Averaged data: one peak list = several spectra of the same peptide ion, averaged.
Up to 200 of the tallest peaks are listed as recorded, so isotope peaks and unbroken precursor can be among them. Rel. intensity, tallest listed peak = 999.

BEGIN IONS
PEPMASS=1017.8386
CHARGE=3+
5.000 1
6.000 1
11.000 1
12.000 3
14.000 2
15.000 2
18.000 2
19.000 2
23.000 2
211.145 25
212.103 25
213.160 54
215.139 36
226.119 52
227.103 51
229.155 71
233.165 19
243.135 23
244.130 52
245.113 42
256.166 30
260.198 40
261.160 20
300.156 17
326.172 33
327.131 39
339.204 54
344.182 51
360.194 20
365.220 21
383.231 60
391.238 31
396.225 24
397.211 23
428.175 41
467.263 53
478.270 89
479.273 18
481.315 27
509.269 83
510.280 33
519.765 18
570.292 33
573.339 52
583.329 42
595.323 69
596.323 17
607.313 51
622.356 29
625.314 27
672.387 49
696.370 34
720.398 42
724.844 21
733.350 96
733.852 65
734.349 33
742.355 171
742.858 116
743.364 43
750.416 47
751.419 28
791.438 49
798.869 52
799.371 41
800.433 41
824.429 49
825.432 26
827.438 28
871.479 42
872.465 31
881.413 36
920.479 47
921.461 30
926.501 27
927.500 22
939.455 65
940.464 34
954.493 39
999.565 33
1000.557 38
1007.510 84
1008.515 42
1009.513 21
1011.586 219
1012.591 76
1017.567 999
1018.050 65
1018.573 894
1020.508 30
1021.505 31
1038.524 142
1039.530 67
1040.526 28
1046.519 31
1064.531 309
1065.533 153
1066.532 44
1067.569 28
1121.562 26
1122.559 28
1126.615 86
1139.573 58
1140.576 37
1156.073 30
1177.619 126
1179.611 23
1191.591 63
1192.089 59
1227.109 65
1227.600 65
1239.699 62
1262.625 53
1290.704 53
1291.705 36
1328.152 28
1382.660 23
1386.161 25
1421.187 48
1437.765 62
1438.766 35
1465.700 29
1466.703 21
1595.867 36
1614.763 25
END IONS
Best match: PQIQQTQDVTQDTMFLLGSEALESMIK
Posterior probability: 99%
Chemical formula: C131H215N33O46S2 | Cleavages seen: 22 of 26
Assigned peaks: 1064.531: y_10, 1065.533: y_10 iso1, 1038.524: b_9, 1177.619: y_11, 478.270: y_4, 1007.510: y_9, 595.323: b_5, 1039.530: b_9 iso1, 939.455: b_8, 1437.765: y_13, 1139.573: b_10, 339.204: b_3, 1290.704: y_12, 467.263: b_4, 226.119: b_2, 607.313: y_5, 791.438: y_7, 824.429: b_7, 920.479: y_8, 1066.532: y_10 iso2, 1008.515: y_9 iso1, 720.398: y_6, 260.198: y_2, 1140.576: b_10 iso1, 215.139: internal-LE-CO, 1291.705: y_12 iso1, 1438.766: y_13 iso1, 940.464: b_8 iso1, 696.370: b_6, 391.238: y_3, 1046.519: y_10-H2O, 1021.505: b_9-NH3, 1020.508: b_9-H2O, 1465.700: b_13-H2O, 1122.559: b_10-H2O iso1, 1040.526: b_9 iso2, 825.432: b_7 iso1, 1121.562: b_10-H2O, 396.225: y_7++, 243.135: internal-LE, 1382.660: b_12, 1466.703: b_13-H2O iso1, 1009.513: y_9 iso2, 261.160: internal-FL, 233.165: internal-FL-CO, 479.273: y_4 iso1, 596.323: b_5 iso1

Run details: The sample derives from Escherichia coli. The method of fragmentation was HCD.